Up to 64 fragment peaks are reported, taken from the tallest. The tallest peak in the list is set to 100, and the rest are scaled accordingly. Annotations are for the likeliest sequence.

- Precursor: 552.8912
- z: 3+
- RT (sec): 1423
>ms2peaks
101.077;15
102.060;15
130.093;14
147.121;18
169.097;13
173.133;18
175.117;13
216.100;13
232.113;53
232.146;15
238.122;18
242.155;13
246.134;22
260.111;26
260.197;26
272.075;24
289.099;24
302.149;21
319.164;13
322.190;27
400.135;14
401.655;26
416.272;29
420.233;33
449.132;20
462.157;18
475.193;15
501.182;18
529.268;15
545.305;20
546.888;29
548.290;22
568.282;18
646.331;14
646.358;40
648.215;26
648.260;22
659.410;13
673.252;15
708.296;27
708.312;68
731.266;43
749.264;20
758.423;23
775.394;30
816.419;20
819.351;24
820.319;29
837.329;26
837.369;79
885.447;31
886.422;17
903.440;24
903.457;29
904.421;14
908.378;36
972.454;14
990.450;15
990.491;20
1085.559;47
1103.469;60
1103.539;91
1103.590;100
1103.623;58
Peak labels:
m/z 260.197: y2 +LK
m/z 420.233: y3 +C[Carbamidomethyl]
m/z 548.290: y4 +Q
m/z 708.312: y5 +C[Carbamidomethyl]
m/z 837.369: y6 +E
m/z 260.111: b2 +C[Carbamidomethyl]V
m/z 462.157: b4 +SD
m/z 749.264: b7 +GET
m/z 820.319: b8 +A
m/z 819.351: y6-H2O
m/z 501.182: b5-H2O
m/z 731.266: b7-H2O
m/z 232.113: a2
m/z 546.888: parent-H2O 3+
m/z 449.132: int. C[Carbamidomethyl]QC[Carbamidomethyl]
ID: C[Carbamidomethyl]VSDGETAEC[Carbamidomethyl]QC[Carbamidomethyl]LK
Probability: 99%
PTMs: carbamidomethylation on C1, carbamidomethylation on C10 and carbamidomethylation on C12
Elemental formula: C63H105N19O27S3
Calculated mass: 1655.6589 Da
Share of listed intensity explained: 29%
Source protein: Pro-epidermal growth factor (Egf, P01132)
Taxon: Mus musculus
Observed mass: 1655.652 Da

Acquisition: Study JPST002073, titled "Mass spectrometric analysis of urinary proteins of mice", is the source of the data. The sample originates from Mus musculus. Experimental condition: material: urine. Enzyme: trypsin. Spectra from TripleTOF 5600.